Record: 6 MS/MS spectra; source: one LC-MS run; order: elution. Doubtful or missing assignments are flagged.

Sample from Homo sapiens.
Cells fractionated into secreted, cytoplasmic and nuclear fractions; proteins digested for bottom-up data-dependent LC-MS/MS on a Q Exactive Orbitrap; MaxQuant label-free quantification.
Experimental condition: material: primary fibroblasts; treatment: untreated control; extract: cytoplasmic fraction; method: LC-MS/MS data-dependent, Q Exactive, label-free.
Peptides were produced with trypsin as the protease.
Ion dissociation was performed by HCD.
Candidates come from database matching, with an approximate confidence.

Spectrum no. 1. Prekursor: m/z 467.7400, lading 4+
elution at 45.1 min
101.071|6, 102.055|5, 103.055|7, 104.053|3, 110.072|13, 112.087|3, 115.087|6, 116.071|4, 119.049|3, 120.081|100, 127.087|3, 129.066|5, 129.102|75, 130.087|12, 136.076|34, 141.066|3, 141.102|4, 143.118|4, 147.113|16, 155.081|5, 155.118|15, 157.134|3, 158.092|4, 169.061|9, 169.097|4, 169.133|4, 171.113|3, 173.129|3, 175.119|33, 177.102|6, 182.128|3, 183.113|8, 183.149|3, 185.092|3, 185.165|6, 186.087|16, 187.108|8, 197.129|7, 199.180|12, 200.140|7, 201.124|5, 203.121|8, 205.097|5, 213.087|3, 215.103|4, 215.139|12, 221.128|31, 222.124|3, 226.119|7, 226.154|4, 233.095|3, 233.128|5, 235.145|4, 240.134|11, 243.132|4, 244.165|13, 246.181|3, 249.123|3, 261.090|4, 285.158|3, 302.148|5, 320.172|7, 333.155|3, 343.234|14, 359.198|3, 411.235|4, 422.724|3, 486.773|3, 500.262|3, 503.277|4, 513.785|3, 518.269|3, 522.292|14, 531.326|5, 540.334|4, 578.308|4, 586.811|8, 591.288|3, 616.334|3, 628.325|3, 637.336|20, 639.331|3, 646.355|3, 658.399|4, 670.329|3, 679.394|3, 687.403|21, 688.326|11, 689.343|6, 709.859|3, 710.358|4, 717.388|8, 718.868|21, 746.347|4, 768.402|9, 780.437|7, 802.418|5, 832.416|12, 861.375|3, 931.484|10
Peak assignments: 101.071 Q immonium; 102.055 E immonium; 112.087 R-NH3 immonium; 120.081 F immonium; 136.076 Y immonium; 158.092 y1-NH3+; 175.119 y1+; 177.102 a2+; 205.097 b2+; 285.158 internal GQV; 302.148 internal PGF; 333.155 b3+; 422.724 y7++; 486.773 y8++; 522.292 y9++; 586.811 y10++; 591.288 y5+; 628.325 y11-H2O++; 637.336 y11++; 639.331 b11++; 670.329 y6-H2O+; 709.859 y12-H2O++; 710.358 y12-NH3++; 718.868 y12++; 768.402 y13++
Peptide candidates:
1. FGQVYTEAKRPPGFDR	0.99
Formula: C85H126N24O24

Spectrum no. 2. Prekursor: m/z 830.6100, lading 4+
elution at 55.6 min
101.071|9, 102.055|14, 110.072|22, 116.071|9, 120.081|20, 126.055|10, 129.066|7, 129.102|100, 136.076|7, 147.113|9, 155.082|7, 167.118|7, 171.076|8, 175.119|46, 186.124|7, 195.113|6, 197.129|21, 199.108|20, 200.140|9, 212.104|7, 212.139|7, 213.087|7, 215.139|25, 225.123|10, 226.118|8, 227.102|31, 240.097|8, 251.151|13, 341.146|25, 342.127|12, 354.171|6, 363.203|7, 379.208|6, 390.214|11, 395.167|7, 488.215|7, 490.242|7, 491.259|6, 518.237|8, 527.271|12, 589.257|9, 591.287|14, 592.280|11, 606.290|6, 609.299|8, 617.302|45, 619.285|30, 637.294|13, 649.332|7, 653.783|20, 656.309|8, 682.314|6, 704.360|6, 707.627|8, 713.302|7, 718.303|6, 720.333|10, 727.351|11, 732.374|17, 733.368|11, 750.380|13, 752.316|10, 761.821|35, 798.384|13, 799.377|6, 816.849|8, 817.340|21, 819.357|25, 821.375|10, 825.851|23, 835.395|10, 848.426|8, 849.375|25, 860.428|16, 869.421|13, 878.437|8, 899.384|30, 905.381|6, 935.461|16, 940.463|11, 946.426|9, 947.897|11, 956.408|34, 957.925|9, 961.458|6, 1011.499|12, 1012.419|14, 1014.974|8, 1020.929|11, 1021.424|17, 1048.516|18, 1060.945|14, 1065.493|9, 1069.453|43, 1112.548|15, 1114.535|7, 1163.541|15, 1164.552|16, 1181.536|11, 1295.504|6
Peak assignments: 101.071 Q immonium; 102.055 a1+; 110.072 H immonium; 120.081 F immonium; 175.119 y1+; 199.108 internal PE-CO; 213.087 internal DP; 215.139 a2+; 225.123 b2-H2O+; 227.102 internal PE; 251.151 internal HI; 341.146 internal PEN; 342.127 internal DPE; 354.171 b3-H2O+; 379.208 internal QHI; 395.167 internal EQH; 488.215 internal PENF; 490.242 b8++; 518.237 y4+; 589.257 y10++; 609.299 a5+; 617.302 y5+; 619.285 b5-H2O+; 637.294 b5+; 653.783 y11++; 713.302 y18+++; 718.303 y12++; 732.374 b6-H2O+; 750.380 b6+; 761.821 y13++; 816.849 y14-H2O++; 817.340 y14-NH3++; 819.357 y7+; 825.851 y14++; 860.428 b7-H2O+; 878.437 b7+; 899.384 y15++; 947.897 y16-NH3++; 956.408 y16++; 961.458 b8-H2O+; 1012.419 y17-NH3++; 1020.929 y17++; 1021.424 y9+; 1048.516 b9-H2O+; 1060.945 y18-NH3++; 1069.453 y18++; 1163.541 b10-H2O+; 1164.552 b10-H2O+ 13C; 1181.536 b10+
Peptide candidates:
1. ELEQHIQTSDPENFQSEERSDSDVNNDR as its M+1 isotope	0.90
Formula: C133H204N42O58

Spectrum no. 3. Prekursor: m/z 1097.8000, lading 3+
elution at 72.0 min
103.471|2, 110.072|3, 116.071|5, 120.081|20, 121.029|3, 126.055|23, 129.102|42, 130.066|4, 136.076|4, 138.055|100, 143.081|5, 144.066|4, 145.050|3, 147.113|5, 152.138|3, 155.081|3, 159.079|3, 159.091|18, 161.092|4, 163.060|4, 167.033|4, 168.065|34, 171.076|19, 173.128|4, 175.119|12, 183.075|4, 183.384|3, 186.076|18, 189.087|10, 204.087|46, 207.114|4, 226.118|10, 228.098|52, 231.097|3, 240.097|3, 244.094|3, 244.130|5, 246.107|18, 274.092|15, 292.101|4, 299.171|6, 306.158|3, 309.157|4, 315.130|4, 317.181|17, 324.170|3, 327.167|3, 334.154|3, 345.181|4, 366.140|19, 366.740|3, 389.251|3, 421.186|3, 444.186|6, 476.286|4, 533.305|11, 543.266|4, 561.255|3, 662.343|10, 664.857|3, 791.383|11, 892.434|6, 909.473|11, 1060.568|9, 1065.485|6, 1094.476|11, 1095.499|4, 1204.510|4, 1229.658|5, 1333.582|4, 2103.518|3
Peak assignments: 120.081 F immonium; 129.102 y1-H2O+; 147.113 y1+; 159.091 W immonium; 161.092 a2+; 171.076 b2-H2O+; 189.087 b2+; 226.118 internal GVS-H2O; 228.098 b3-H2O+; 244.130 internal GVS; 246.107 b3+; 317.181 a4+; 327.167 b4-H2O+; 345.181 b4+; 389.251 y3+; 421.186 internal SFW; 476.286 y4+; 533.305 y5+; 662.343 y6+; 791.383 y7+; 892.434 y8+; 1094.476 y10+; 1333.582 y12-NH3+
Peptide candidates:
1. STGVSFWTQDSDENEQEQQSDTEEGSNKK as its M+1 isotope	0.85
2. something else	0.15
Formula: C133H200N38O60

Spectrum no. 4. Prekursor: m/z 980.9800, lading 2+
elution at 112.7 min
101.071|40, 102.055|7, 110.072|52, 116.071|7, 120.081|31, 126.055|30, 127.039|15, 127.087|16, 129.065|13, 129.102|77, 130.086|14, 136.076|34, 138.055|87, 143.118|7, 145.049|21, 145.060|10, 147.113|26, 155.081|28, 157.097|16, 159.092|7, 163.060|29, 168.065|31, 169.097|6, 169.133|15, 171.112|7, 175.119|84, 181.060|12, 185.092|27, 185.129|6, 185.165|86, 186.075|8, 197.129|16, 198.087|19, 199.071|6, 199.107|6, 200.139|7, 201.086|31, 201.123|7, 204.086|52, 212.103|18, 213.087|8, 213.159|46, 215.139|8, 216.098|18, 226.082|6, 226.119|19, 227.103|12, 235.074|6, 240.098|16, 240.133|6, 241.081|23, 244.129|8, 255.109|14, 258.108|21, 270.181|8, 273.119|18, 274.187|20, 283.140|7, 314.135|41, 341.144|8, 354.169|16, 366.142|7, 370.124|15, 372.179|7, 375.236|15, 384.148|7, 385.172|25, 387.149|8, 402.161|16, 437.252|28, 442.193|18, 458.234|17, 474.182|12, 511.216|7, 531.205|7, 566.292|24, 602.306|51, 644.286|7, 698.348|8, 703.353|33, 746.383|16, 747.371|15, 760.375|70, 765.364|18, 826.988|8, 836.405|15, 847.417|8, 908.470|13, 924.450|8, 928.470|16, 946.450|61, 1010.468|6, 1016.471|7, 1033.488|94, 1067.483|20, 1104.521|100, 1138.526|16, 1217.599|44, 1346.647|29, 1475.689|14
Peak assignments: 101.071 Q immonium; 102.055 E immonium; 110.072 H immonium; 136.076 Y immonium; 159.092 W immonium; 175.119 y1+; 185.165 a2+; 213.159 b2+; 226.119 internal VGS-H2O; 244.129 internal VGS; 255.109 internal GSQ-H2O; 270.181 b3+; 273.119 internal GSQ; 274.187 y2+; 372.179 internal EEL; 387.149 internal QEE; 402.161 internal GSQE; 437.252 y3+; 474.182 internal SQEE; 566.292 y4+; 703.353 y5+; 760.375 y6+; 946.450 y7+; 1033.488 y8+; 1104.521 y9+; 1217.599 y10+; 1346.647 y11+; 1475.689 y12+
Peptide candidates:
1. LVGSQEELASWGHEYVR as its M+1 isotope	0.80
2. LVGSQ[Deamidated]EELASWGHEYVR	0.05

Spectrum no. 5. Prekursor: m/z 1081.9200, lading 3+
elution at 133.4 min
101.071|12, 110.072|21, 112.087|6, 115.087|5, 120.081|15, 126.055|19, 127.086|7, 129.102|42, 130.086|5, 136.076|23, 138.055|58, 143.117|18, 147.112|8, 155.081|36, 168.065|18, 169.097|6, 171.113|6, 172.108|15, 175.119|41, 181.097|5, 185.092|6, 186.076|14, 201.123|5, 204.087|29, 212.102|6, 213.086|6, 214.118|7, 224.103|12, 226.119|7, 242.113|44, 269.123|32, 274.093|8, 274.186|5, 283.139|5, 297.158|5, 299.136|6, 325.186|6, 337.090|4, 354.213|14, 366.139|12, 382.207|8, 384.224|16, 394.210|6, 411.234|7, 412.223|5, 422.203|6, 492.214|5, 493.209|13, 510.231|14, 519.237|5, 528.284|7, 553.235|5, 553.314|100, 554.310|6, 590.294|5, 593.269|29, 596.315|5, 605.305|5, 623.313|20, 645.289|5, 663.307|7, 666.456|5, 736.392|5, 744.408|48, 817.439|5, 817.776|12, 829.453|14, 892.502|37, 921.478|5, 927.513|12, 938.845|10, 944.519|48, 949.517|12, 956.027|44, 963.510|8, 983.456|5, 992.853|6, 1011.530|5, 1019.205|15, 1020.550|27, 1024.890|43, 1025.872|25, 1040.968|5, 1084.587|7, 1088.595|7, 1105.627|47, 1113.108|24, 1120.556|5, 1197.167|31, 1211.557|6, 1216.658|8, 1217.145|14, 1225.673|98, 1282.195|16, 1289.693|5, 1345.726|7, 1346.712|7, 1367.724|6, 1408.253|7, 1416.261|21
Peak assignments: 112.087 R-NH3 immonium; 127.086 internal PG-CO; 143.117 a2+; 155.081 internal PG; 169.097 internal PA; 171.113 b2+; 175.119 y1+; 185.092 internal SP; 224.103 internal PGS-H2O; 226.119 internal GPA; 242.113 internal PGS; 269.123 internal PGN; 283.139 internal GPAG; 299.136 internal GSPG; 325.186 b4+; 354.213 internal PAGK; 382.207 internal PGNI; 384.224 a5+; 394.210 b5-H2O+; 412.223 b5+; 510.231 internal PGSPGN; 528.284 y6+; 553.314 y12++; 596.315 internal PGIDGR; 663.307 b8-NH3+; 744.408 y16++; 829.453 y18++; 892.502 y10+; 927.513 y20++; 956.027 y21++; 1011.530 y22-H2O++; 1020.550 y22++; 1084.587 y23++; 1088.595 y12-NH3+; 1105.627 y12+; 1113.108 y24++; 1197.167 y26++; 1216.658 y27-H2O++; 1217.145 y27-NH3++; 1225.673 y27++; 1282.195 y28++; 1367.724 y30++; 1416.261 y31++
Peptide candidates:
1. GLPGSPGNIGPAGKEGPVGLPGIDGRPGPIGPAGAR as its M+1 isotope	0.90
Formula: C142H232N44O43

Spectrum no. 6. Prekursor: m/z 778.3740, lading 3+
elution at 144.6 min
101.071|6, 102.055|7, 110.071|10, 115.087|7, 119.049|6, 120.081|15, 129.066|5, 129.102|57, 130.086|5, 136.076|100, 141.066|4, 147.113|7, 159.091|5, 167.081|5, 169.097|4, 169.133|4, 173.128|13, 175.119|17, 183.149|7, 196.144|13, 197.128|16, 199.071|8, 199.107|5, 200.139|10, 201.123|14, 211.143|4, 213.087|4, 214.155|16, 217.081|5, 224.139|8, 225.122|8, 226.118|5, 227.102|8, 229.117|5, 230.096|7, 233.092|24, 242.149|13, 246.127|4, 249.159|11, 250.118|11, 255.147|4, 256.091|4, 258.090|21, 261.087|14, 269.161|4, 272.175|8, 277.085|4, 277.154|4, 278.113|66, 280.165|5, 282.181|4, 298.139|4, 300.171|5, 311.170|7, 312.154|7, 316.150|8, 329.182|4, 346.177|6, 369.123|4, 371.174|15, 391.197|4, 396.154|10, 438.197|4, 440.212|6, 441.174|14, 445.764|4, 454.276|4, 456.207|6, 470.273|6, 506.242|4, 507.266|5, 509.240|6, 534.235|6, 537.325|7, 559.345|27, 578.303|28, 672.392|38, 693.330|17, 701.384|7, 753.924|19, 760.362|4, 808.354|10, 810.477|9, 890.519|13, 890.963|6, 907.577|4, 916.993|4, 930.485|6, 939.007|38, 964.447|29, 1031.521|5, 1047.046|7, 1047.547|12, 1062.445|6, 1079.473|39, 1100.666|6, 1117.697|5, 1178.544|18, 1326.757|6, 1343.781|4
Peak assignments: 120.081 F immonium; 136.076 Y immonium; 175.119 y1+; 250.118 a2+; 261.087 b2-NH3+; 278.113 b2+; 298.139 internal SLD-H2O; 316.150 internal SLD; 391.197 internal NYL; 441.174 b3+; 507.266 y4+; 578.303 y5+; 693.330 y6+; 808.354 y7+; 964.447 y9+; 1062.445 y10-NH3+; 1079.473 y10+; 1178.544 y11+
Peptide candidates:
1. YNYLSLDSAKVN[Deamidated]GVDDAANFR	0.99
Formula: C102H153N27O36